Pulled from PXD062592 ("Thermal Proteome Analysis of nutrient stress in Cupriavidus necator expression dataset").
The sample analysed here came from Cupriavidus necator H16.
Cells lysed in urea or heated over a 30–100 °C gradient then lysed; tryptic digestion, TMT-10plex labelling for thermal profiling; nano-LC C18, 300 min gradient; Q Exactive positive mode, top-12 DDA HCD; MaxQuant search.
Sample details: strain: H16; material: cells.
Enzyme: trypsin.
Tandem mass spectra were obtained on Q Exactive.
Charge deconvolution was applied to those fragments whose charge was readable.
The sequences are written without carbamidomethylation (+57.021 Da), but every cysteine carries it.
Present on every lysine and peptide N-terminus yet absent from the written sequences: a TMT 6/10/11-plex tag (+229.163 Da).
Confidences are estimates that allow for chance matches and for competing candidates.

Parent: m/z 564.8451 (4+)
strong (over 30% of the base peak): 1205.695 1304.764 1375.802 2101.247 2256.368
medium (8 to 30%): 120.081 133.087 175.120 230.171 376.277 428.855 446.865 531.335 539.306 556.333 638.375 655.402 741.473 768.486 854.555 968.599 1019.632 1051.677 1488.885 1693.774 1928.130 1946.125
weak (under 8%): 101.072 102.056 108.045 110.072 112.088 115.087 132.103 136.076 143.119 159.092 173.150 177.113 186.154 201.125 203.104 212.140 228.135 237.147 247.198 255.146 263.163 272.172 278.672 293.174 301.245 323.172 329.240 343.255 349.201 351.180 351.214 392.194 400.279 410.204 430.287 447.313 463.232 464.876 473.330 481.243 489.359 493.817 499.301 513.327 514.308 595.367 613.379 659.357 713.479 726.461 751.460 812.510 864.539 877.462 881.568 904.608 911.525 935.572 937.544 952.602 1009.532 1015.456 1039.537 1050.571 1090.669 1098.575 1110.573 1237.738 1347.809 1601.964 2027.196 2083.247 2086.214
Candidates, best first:
#1 VAFKDADVALLVGARPR | 0.99
Precursor error: -0.3 ppm
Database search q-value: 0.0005
Protein: Malate dehydrogenase (mdh, Q0K8F5)
Protein positions: 77-93
Organism: Cupriavidus necator
Peak annotations: 175.120 is y1, 272.172 is y2, 556.333 is y5, 278.672 is y5++, 655.402 is y6, 768.486 is y7, 881.568 is y8, 952.602 is y9, 1051.677 is y10, 1237.738 is y12, 1928.130 is y16, 329.240 is b1, 400.279 is b2, 904.608 is b4, 1019.632 is b5, 1090.669 is b6, 1205.695 is b7, 1304.764 is b8, 1375.802 is b9, 1488.885 is b10, 1601.964 is b11, 255.146 is y2-NH3, 539.306 is y5-NH3, 638.375 is y6-NH3, 751.460 is y7-NH3, 864.539 is y8-NH3, 935.572 is y9-NH3, 301.245 is a1, 1347.809 is a9, 2256.368 is precursor, 228.135 is internal-VGA, 659.357 is internal-KDAD, 112.088 is imm. R-NH3, 120.081 is imm. F, 230.171 is whole tag